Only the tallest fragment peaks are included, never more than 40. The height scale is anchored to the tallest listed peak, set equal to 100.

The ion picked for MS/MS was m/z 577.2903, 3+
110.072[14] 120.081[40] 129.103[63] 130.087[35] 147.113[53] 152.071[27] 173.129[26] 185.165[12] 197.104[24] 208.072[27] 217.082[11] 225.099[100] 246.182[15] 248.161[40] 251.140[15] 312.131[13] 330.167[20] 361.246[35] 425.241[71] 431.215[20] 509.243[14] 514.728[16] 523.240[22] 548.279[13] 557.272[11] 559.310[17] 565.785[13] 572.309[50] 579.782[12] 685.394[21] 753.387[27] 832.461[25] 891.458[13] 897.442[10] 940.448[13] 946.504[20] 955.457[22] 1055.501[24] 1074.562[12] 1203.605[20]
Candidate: no peptide assigned
Observed mass: 1728.849 Da

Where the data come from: Sample origin: Borreliella burgdorferi. The sample: run type: fraction series; strain: B31-5A4; extract: total proteome, high pH reversed-phase fractionation; fraction: fraction 13.